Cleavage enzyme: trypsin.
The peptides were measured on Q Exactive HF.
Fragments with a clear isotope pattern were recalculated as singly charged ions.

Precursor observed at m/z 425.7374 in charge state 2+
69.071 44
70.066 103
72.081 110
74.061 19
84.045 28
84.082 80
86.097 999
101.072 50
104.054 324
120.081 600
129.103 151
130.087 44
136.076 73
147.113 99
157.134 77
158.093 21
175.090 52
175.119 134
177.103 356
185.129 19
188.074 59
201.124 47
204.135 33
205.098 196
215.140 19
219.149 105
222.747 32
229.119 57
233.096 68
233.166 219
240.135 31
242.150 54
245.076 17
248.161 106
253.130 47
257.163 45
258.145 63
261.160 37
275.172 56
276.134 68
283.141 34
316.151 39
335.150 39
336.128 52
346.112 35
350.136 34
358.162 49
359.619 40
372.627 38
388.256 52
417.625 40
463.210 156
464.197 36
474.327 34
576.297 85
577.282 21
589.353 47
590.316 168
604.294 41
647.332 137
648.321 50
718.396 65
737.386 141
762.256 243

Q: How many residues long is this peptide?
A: 7 amino acid residues.

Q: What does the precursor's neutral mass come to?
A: 849.460 Da, i.e. (m/z − 1.00728) × 2.

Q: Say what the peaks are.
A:
ion	m/z
y1+ +K	147.113
y2+ +Q	275.172
y3+ +L	388.256
y5+ +SD	590.316
y6+ +F	737.386
b2+ +IF	261.160
b5+ +SDL	576.297
y1-H2O+	129.103
y1-NH3+	130.087
y2-H2O+	257.163
y2-NH3+	258.145
a2+	233.166
int(DL-CO)	201.124
int(DL)	229.119
int(LQ)	242.150
int(SDL)	316.151
int(FSD)	350.136
imm. Q-NH3	84.045
imm. K-NH3	84.082
imm. L/I	86.097
imm. Q	101.072
imm. F	120.081

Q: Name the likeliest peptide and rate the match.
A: IFSDLQK, probability 95%

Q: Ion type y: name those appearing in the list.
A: y1, y2, y3, y5 and y6.

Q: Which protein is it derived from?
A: Uncharacterized protein (SMACR_01474, A0A8S8ZUC3), residues 826 to 832.

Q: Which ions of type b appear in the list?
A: b2 and b5.